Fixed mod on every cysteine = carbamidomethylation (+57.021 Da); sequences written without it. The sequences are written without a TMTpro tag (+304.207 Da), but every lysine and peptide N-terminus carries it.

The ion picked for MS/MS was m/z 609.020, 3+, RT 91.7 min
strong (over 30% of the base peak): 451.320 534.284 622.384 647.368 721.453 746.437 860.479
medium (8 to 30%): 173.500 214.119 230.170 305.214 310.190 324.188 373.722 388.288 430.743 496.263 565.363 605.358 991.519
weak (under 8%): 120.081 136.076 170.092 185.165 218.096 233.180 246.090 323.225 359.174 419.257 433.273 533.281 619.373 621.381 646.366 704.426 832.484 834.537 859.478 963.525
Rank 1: NDIVNMLVGNK
P(correct): 99%
Mods: only the fixed ones
Chemical formula: C67[13C]14H139N17[15N]4O23S
Bond coverage: 10 of 10
Neutral mass: 1824.038 Da
Identified fragments: 451.320 y(1); 565.363 y(2); 622.384 y(3); 721.453 y(4); 834.537 y(5); 419.257 b(1); 534.284 b(2); 647.368 b(3); 746.437 b(4); 860.479 b(5); 991.519 b(6); 605.358 y(3)-NH3; 704.426 y(4)-NH3; 619.373 a(3); 832.484 a(5); 963.525 a(6); 214.119 internal VN; 218.096 internal NM-CO; 246.090 internal NM; 359.174 internal NML; 305.214 whole tag

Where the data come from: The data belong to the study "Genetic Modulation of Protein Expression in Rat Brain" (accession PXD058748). Sample source (organism): Rattus norvegicus. The sample: material: whole brain. The proteins had been digested by trypsin. How were the spectra acquired? On Orbitrap Fusion, using HCD.